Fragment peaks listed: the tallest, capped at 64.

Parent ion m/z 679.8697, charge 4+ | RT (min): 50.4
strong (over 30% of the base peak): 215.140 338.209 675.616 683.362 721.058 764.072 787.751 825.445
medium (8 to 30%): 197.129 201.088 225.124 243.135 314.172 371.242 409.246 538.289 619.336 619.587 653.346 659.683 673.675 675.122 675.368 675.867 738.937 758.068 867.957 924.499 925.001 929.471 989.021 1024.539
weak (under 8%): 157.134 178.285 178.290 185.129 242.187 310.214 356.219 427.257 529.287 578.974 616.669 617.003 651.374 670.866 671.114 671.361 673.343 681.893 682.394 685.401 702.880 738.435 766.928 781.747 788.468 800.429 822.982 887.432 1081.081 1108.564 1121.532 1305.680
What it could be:
#1 ELLAEIAELSDKVTFKEDNSLPVR | 0.99
Modified residues: none
Molecular formula: C120H198N30O41
Theoretical neutral mass: 2715.4331 Da
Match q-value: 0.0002
Protein match: Alkyl hydroperoxide reductase subunit F (ahpF, P35340)
Location: 38-61
Fragment annotation: {"LA-28 internal": 157.134, "LA internal": 185.129, "PV internal": 197.129, "AE internal": 201.088, "a2": 215.140, "b2-18": 225.124, "b2": 243.135, "LPV internal": 310.214, "LAE internal": 314.172, "b3-18": 338.209, "b3": 356.219, "y3": 371.242, "b4-18": 409.246, "b4": 427.257, "y9^2+": 529.287, "b5-18": 538.289, "y15^3+": 578.974, "y16^3+": 616.669, "y16^3+ isotope": 617.003, "y22^4+": 619.336, "y22^4+ isotope": 619.587, "b6-18": 651.374, "y11^2+": 653.346, "y17^3+": 659.683, "prec-18^4+": 675.368, "prec-17^4+": 675.616, "prec-17^4+ isotope": 675.867, "y18^3+": 683.362, "y6": 685.401, "y12^2+": 702.880, "y19^3+": 721.058, "y20^3+": 764.072, "y13^2+": 766.928, "y21^3+": 787.751, "y7": 800.429, "y22^3+": 825.445, "y15^2+": 867.957, "y16^2+": 924.499, "y16^2+ isotope": 925.001, "y8": 929.471, "y17^2+": 989.021, "y18^2+": 1024.539, "y19^2+": 1081.081, "b20-17^2+": 1108.564, "y11": 1305.680}

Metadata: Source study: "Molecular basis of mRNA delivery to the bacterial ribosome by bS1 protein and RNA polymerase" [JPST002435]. Sample from Escherichia coli. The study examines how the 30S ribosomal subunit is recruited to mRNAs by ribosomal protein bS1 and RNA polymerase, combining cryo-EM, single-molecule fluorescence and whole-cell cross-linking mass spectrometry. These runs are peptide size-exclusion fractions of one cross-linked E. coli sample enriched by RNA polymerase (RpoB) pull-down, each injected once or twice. Sample details: fraction: peptide SEC fraction 6. Enzyme: trypsin. How were the spectra acquired? On Orbitrap Fusion Lumos, using HCD.